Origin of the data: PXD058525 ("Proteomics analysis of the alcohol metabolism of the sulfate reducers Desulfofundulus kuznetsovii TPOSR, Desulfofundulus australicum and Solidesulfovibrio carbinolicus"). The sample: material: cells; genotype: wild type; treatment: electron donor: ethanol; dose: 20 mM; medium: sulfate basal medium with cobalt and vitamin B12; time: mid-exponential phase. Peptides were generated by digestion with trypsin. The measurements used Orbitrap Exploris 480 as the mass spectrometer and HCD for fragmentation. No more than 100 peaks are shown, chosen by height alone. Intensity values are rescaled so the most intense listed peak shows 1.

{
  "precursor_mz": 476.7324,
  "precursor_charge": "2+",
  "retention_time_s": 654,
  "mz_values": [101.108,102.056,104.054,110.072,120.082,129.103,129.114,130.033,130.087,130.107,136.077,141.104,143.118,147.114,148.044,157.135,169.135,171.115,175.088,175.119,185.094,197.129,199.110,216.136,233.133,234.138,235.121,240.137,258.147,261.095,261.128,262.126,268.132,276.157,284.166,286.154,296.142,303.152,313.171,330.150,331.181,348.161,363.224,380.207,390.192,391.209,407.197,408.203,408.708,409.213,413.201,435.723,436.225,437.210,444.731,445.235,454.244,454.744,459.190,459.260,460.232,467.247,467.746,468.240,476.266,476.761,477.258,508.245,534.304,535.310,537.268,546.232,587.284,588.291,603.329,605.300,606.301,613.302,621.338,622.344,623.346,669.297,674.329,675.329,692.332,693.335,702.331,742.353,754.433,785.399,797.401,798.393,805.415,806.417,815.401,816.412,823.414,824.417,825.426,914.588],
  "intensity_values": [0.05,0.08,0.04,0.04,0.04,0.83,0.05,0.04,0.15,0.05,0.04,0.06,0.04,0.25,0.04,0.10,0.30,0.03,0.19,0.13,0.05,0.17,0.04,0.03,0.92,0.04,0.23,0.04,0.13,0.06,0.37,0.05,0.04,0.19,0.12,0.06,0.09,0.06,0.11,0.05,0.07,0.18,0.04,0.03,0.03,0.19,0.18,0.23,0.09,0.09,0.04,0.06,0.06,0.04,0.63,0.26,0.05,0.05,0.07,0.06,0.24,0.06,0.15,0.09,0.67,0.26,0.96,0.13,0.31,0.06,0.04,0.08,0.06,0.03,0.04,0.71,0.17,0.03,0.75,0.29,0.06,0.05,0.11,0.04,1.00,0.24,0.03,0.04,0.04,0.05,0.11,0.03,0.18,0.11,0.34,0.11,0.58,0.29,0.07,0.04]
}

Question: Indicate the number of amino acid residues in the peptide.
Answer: It has 8 residues.

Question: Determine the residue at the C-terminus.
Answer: K (lysine).

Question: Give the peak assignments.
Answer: 692.332 -> y6, 233.133 -> a2, 129.103 -> y1-18, 605.300 -> y5, 444.731 -> parent-64^2+, 261.128 -> b2, 445.235 -> parent-64^2+ iso1, 147.114 -> y1, 693.335 -> y6 iso1, 276.157 -> y2, 348.161 -> b3, 407.197 -> y3, 805.415 -> y7, 606.301 -> y5 iso1, 197.129 -> b2-64, 130.087 -> y1-17, 258.147 -> y2-18, 508.245 -> y4, 806.417 -> y7 iso1, 102.056 -> imm. E, 459.190 -> internal-PTME, 587.284 -> y5-18, 303.152 -> y5^2+, 101.108 -> imm. K, 330.150 -> b3-18, 234.138 -> a2 iso1, 104.054 -> imm. M, 613.302 -> b6-64, 588.291 -> y5-18 iso1

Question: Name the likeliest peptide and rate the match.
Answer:
1) M[Oxidation]LSPTMEK (prob. 99%)

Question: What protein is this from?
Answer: Ferritin (C3Y92_07995, A0A4P6HJX0, Solidesulfovibrio carbinolicus), residues 1 to 8.

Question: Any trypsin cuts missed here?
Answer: None present.

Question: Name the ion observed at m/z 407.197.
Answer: At m/z 407.197: y3, corresponding to the last 3 residues (MEK), charge 1+.

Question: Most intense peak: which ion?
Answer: For m/z 692.332, the assignment is y6: the last 6 residues (SPTMEK), charge 1+.